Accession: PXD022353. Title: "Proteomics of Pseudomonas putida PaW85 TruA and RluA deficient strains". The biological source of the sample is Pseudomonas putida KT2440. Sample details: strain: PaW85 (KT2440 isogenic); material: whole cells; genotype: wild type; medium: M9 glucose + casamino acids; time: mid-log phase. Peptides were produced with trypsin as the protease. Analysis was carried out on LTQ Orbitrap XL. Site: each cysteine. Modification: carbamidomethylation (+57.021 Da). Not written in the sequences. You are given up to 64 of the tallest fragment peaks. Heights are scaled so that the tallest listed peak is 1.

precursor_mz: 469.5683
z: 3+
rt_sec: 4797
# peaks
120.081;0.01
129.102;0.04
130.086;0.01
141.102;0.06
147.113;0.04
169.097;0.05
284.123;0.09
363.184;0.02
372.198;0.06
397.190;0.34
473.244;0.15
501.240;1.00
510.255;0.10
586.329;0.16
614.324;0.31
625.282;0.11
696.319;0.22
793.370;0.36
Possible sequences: {"RASGELPADFSEK": 0.99}
PTMs: none
Mass error: -0.5 ppm
Explained intensity: 100%
Backbone bonds with an ion: 8 of 12
Source protein: Transketolase (tktA, Q88D62)
Species: Pseudomonas putida
Order not fixed by the main ion series: R1-G4, S11-E12
Fragment assignments:
501.240	b(5)
793.370	y(7)
397.190	y(7)++
614.324	b(6)
696.319	y(6)
586.329	a(6)
473.244	a(5)
625.282	y(5)
510.255	y(4)
284.123	int. PAD
141.102	int. PA-CO
372.198	b(4)
169.097	int. PA
129.102	y(1)-H2O
147.113	y(1)
363.184	y(3)
120.081	imm(F)
130.086	y(1)-NH3